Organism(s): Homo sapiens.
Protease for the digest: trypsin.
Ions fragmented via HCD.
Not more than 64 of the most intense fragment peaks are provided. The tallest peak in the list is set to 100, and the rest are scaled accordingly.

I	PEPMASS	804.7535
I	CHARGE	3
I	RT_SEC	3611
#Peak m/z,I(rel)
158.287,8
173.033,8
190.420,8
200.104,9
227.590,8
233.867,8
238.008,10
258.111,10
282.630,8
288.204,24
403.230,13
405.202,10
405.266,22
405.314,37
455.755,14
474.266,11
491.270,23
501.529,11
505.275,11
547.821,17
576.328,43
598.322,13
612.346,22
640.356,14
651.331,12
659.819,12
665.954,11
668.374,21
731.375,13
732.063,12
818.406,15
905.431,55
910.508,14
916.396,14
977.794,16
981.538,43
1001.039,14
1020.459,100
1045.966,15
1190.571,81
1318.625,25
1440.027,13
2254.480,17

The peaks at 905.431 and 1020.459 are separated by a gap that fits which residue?
With a residue mass of 115.027, aspartate (D) matches the gap of 115.028.

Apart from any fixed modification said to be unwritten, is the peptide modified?
No, there is none to report.

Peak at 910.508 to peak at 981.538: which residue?
A gap of 71.030 fits alanine (A), residue mass 71.037.

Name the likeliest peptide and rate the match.
* AQLQQVELALGAGLDSSEQADLR (99%)

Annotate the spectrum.
1020.459 = y9; 1190.571 = y11; 905.431 = y8; 981.538 = b9; 1318.625 = y13; 288.204 = y2; 668.374 = b6; 818.406 = y7; 910.508 = b8; 403.230 = y3; 731.375 = y6; 659.819 = y13++; 474.266 = y4; 258.111 = internal EQ; 200.104 = b2

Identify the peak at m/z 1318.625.
Identity of m/z 1318.625: y13 - the last 13 residues (GAGLDSSEQADLR), charge 1+.

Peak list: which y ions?
y2, y3, y4, y6, y7, y8, y9, y11 and y13.